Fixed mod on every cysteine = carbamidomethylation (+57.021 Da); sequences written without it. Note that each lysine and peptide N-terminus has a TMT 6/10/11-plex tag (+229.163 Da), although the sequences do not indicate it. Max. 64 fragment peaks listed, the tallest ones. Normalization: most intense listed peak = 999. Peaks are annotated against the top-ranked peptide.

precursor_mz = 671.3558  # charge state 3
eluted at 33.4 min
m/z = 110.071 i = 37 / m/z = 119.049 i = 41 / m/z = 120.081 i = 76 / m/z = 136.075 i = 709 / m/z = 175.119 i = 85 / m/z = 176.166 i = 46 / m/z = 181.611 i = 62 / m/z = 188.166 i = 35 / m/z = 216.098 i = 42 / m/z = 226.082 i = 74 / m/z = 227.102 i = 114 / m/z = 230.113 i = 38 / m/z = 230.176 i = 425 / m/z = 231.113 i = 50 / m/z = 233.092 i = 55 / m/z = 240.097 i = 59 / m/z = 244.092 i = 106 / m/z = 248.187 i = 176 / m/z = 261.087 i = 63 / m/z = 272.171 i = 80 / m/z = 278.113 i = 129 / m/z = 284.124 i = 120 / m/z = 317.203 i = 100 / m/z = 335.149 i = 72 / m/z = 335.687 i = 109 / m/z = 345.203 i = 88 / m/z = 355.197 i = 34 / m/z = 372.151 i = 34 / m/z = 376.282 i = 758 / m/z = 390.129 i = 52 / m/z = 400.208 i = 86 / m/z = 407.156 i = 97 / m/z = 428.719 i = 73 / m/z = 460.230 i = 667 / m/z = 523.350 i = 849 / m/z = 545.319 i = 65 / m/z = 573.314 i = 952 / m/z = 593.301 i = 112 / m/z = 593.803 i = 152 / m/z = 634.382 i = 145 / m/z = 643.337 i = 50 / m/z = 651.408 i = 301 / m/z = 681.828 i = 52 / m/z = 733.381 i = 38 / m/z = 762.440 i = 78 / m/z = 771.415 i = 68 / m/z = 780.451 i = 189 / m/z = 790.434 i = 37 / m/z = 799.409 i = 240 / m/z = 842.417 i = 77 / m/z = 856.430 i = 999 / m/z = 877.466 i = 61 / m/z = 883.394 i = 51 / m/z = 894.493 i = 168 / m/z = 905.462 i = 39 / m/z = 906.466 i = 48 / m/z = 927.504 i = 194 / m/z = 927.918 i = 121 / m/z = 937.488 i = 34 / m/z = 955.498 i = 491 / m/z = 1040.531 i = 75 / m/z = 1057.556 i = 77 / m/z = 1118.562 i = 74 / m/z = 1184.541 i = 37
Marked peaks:
imm(F)	120.081
imm(Y)	136.075
int(NE-28)	216.098
int(NE-18)	226.082
int(PE)	227.102
int(NE)	244.092
int(YN)	278.113
int(PEG)	284.124
a1	317.203
b1	345.203
int(NEQ)	372.151
y1	376.282
int(YNE)	407.156
b2	460.230
y2	523.350
a3	545.319
b3	573.314
y3-17	634.382
y3	651.408
y4-18	762.440
a5	771.415
y4	780.451
b5	799.409
b6	856.430
y5-17	877.466
y5	894.493
a7	927.504
b7-18	937.488
b7	955.498
y6-17	1040.531
y6	1057.556
b8	1118.562
Peptide: DDLPEGVYNEQFK
Est. probability: 99%
Modified residues: only the fixed ones | Calculated mass: 2011.0304 Da | Error: +7.5 ppm | Matched intensity: 77% | Source protein: Lysine--tRNA ligase (lysS, Q8XD57) | Precursor neutral mass: 2011.046 Da | Stretches of unproven order: P4-E5

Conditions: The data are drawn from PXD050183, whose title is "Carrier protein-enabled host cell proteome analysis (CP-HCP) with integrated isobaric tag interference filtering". Taxonomy: Escherichia coli. The sample: strain: DH5-alpha; material: cell lysate digest; medium: LB broth. The peptides come from proteins digested with trypsin. Instrument: Orbitrap Fusion (fragmentation by HCD).